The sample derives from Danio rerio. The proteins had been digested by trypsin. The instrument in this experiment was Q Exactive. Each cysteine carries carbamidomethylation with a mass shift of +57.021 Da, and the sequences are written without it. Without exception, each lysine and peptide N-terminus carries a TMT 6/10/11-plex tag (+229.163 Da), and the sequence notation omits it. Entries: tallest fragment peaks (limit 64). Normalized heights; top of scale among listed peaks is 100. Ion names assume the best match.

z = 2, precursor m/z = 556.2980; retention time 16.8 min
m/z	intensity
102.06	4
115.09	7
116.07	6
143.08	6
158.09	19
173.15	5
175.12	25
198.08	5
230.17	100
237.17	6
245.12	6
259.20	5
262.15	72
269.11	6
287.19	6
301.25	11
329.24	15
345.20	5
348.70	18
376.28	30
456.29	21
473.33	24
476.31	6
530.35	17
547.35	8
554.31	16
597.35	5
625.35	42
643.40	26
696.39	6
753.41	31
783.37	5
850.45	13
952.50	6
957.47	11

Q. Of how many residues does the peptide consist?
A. 8 residues long.

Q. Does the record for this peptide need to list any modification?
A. None to report.

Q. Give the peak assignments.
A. 158.09 -> y1-NH3 | 175.12 -> y1 | 230.17 -> whole tag | 245.12 -> y2-NH3 | 262.15 -> y2 | 301.25 -> a1 | 329.24 -> b1 | 476.31 -> b2 | 547.35 -> b3 | 783.37 -> y7 | 850.45 -> b6

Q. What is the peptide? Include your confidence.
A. VFASTDSR (confidence 0.98)

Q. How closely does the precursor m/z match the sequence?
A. Calculation gives m/z 556.3009, hence an error of -5.2 ppm.

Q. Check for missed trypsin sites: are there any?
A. No site was missed.

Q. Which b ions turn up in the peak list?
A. b1, b2, b3 and b6.

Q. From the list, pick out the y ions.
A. y1, y2 and y7.